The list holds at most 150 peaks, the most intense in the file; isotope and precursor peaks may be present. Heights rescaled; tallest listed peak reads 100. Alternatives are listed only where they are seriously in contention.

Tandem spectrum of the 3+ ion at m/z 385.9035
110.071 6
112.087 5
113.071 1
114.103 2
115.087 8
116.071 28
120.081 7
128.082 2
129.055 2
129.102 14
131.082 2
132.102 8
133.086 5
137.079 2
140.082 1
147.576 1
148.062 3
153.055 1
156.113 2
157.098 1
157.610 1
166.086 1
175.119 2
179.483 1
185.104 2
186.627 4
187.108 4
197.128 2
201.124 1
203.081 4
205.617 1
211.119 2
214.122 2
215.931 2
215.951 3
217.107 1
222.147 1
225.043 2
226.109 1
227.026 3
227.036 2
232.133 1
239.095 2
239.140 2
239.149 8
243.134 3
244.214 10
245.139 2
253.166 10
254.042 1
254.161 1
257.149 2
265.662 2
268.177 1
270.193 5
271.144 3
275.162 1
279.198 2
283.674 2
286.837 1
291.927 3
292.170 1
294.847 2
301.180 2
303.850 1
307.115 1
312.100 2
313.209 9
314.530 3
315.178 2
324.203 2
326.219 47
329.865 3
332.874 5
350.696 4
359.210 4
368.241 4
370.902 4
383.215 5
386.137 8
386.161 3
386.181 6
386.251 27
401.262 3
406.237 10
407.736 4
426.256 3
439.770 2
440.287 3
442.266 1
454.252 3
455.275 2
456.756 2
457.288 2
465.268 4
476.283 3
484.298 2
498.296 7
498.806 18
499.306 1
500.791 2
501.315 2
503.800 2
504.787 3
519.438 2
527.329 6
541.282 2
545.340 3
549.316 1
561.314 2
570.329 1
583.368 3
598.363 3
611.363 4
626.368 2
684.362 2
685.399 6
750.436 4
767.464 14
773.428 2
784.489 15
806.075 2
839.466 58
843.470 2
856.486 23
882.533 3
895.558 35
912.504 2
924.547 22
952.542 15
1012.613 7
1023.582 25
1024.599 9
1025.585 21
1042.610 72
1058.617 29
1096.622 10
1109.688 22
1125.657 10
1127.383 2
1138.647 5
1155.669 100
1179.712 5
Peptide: IRNQVRKEL
How sure: 0.99
Modifications: none
Calculated monoisotopic mass: 1154.6884 Da
Bonds covered: 6 of 8
Organism: Homo sapiens
Identified fragments: Imm-R-NH3 (112.087), y1 (132.102), y2-H2O (243.134), b2-NH3 (253.166), b2 (270.193), b7-NH3 2+ (439.770), b8-H2O 2+ (503.800), y4-H2O (527.329), y4 (545.340), a5 (583.368), b5 (611.363), b6-NH3 (750.436), b6 (767.464), b7 (895.558), b8 (1024.599), y8-NH3 (1025.585), y8 (1042.610)

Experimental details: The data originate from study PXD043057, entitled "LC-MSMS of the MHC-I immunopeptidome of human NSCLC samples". Species: Homo sapiens. Sample conditions: material: lung tumor tissue; clinical group: non-small cell lung carcinoma; extract: MHC class I immunoprecipitation (W6/32), eluted peptides. No protease was used to prepare these peptides. Note that the instrument was orbitrap.